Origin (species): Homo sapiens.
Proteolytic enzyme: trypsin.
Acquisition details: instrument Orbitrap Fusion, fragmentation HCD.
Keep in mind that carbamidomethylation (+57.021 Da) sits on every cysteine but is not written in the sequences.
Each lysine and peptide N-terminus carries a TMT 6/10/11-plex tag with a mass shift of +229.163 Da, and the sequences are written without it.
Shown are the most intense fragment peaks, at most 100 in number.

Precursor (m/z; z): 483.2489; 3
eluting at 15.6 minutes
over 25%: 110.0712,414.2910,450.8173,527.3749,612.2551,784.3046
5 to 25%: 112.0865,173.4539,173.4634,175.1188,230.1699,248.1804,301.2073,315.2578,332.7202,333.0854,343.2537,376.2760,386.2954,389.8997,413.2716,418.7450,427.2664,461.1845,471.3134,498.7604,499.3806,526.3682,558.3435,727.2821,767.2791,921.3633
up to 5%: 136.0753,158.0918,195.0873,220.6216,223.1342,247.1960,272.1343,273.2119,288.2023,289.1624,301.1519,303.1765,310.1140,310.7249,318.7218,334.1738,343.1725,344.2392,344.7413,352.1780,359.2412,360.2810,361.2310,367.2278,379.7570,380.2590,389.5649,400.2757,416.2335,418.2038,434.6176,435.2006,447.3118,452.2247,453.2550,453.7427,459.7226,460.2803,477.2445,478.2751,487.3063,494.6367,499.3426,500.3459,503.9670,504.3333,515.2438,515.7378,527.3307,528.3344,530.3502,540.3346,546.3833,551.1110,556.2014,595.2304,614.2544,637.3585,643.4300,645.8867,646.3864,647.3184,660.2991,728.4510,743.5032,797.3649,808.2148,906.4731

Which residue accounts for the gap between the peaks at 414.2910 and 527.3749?
That is a gap of 113.0839, so it matches leucine or isoleucine (L/I) (residue mass 113.0841).

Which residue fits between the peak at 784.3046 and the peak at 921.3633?
The difference is 137.0587, which corresponds to histidine (H), residue mass 137.0589.

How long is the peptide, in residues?
10 residues.

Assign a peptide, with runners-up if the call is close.
- ALLHGN(+0.98)CYNR (prob. 0.99)

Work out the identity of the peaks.
175.1188 = y1; 289.1624 = y2; 452.2247 = y3; 612.2551 = y4; 727.2821 = y5; 784.3046 = y6; 921.3633 = y7; 461.1845 = y7(2+); 301.2073 = b1; 414.2910 = b2; 527.3749 = b3; 332.7202 = b4(2+); 361.2310 = b5(2+); 418.7450 = b6(2+); 498.7604 = b7(2+); 158.0918 = y1-17; 272.1343 = y2-17; 435.2006 = y3-17; 595.2304 = y4-17; 767.2791 = y6-17; 273.2119 = a1; 386.2954 = a2; 499.3806 = a3; 477.2445 = precursor-18(3+); 195.0873 = internal HG; 310.1140 = internal HGN(+0.98); 333.0854 = internal GN(+0.98)C; 110.0712 = immonium H; 112.0865 = immonium R-17; 136.0753 = immonium Y; 230.1699 = tag ion

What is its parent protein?
Carnitine O-palmitoyltransferase 1, muscle isoform (CPT1B, Q92523), residues 442 to 451.

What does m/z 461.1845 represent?
m/z 461.1845 is labelled y7(2+), which refers to the last 7 residues (HGNCYNR), charge 2+.

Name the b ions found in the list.
b1, b2, b3, b4, b5, b6 and b7.

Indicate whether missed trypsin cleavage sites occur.
No, none.